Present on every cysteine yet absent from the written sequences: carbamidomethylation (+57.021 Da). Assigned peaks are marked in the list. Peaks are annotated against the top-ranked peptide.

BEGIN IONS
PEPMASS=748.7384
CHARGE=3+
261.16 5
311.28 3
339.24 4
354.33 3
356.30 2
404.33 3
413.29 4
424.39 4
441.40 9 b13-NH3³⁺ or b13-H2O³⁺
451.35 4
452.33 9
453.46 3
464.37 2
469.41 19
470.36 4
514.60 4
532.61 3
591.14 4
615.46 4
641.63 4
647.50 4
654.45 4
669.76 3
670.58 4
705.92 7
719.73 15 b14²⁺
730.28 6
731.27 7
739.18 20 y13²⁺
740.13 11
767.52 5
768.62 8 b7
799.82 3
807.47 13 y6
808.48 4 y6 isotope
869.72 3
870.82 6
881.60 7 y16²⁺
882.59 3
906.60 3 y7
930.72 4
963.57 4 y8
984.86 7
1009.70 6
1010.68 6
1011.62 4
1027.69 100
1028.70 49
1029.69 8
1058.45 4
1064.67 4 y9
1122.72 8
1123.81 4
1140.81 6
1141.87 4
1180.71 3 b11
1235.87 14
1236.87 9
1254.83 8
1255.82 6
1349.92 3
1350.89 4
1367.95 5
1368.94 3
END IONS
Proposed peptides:
* KKLISVVPSIDTGVCDQQTR: near certain, 99%
Molecular formula: C95H166N28O32S; Precursor mass error: -0.4 ppm; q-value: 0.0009; Source protein: Thiol peroxidase (tpx, P66954); Residues: 46-65; Order not fixed by the main ion series: K1-I4, S5-V7, P8-D11, C15-R20

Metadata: The sample comes from Staphylococcus aureus subsp. aureus str. Newman. The sample: strain: Newman; material: cells; medium: chemically defined medium without methionine; treatment: methionine addition after methionine deprivation; dose: 10 mM methionine. Enzyme: trypsin. Fragments were measured at unit resolution, so match them within 0.5 m/z.